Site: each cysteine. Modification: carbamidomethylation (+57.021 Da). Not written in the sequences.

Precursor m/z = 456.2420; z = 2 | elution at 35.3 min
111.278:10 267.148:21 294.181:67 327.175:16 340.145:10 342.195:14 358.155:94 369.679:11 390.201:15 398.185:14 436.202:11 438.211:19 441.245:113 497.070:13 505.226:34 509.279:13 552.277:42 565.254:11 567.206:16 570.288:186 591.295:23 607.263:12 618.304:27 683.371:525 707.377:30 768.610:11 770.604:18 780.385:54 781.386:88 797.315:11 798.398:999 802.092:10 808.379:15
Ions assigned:
294.181	y2
342.195	y5++
390.201	internal LEF
441.245	y3
505.226	internal DLEF
552.277	y4-H2O
570.288	y4
618.304	b5
683.371	y5
780.385	y6-H2O
781.386	y6-NH3
798.398	y6
Sequence: LDLEFFK [very strong, 99%]
Modified residues: none
Molecular formula: C45H66N8O12
Calculated mass: 910.4800 Da
Share of listed intensity explained: 85%
Bonds covered: 5 of 6
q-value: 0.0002
Source protein: Probable lysosomal cobalamin transporter (PDIGIT_LOCUS2141, A0A9W4U677)
Residues the ladder does not order: F6-K7

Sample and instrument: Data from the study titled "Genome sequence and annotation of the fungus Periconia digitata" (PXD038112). Sample origin: Periconia digitata. Experimental condition: strain: Y3 (CNCM I-4278); material: mycelium. The protease used was trypsin. The instrument was timsTOF Pro.